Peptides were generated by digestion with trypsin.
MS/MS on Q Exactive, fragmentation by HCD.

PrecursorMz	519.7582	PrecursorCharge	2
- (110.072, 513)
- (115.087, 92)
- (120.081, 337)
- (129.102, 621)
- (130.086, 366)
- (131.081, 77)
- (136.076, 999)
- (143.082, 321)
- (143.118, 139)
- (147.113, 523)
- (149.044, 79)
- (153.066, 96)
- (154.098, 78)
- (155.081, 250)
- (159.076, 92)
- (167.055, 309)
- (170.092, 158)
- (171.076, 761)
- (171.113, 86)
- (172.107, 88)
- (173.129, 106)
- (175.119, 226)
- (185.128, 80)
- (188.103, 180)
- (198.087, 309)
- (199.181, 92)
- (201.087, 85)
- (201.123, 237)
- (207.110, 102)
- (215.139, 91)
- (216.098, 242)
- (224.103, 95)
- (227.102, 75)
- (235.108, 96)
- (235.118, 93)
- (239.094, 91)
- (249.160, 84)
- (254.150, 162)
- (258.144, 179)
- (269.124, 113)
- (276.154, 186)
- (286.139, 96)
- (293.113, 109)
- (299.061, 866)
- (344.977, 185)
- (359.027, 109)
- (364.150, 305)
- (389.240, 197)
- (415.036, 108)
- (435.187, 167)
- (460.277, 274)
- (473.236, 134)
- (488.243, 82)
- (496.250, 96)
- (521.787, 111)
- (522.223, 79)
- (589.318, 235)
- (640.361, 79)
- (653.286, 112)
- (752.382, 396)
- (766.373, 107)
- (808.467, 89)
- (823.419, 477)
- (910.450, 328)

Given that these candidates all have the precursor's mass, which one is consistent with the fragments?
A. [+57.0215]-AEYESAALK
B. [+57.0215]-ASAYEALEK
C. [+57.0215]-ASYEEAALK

It's B: [+57.0215]-ASAYEALEK.

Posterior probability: 0.85
Fragment ions:
129.102 → y1-H2O
130.086 → y1-NH3
136.076 → immonium Y
147.113 → y1
188.103 → a2
198.087 → b2-H2O
216.098 → b2
258.144 → y2-H2O
269.124 → b3-H2O
276.154 → y2
364.150 → internal-AYE
389.240 → y3
435.187 → internal-AYEA
460.277 → y4
589.318 → y5
752.382 → y6
823.419 → y7
910.450 → y8